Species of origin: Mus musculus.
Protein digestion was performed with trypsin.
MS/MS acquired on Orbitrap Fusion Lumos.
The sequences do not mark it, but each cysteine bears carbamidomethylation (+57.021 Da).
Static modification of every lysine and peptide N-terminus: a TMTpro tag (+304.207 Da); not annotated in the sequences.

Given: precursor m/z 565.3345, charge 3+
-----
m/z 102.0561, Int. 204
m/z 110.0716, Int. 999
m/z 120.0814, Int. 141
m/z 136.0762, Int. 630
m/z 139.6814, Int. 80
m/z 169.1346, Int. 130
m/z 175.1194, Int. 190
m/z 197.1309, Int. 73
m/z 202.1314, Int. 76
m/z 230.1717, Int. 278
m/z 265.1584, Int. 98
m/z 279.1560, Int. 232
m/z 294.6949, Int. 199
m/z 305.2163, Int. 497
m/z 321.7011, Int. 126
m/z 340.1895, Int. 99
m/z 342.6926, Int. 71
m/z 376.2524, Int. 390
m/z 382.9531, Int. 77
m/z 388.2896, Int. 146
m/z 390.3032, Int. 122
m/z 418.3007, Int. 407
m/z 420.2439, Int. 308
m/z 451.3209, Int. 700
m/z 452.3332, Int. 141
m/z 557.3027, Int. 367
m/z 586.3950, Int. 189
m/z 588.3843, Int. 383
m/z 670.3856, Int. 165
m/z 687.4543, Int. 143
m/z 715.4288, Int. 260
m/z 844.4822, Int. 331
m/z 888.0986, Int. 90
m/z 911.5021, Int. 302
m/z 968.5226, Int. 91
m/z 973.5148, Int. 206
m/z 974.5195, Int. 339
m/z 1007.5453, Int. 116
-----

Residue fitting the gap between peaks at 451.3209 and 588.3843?
It works out to 137.0634, which fits histidine (H) (residue mass 137.0589).

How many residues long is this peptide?
A total of 9 residues.

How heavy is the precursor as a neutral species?
1692.982 Da. Working: subtract the proton mass 1.00728 from the m/z, then multiply by 3.

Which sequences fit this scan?
APLEEYVHK (high)

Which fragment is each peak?
immonium E at 102.06; immonium H at 110.07; immonium Y at 136.08; y2^2 at 294.69; intact tag at 305.22; internal PLE at 340.19; b1 at 376.25; y1 at 451.32; b3 at 586.40; y2 at 588.38; y3 at 687.45; b4 at 715.43; b5 at 844.48; b6 at 1007.55

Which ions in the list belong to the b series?
b1, b3, b4, b5 and b6.

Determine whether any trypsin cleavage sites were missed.
Zero missed sites.

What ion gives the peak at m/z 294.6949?
The ion y2^2 accounts for m/z 294.6949: the last 2 residues (HK), charge 2+.

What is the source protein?
Polypeptide N-acetylgalactosaminyltransferase 17 (Galnt17, Q7TT15), residues 201 to 209.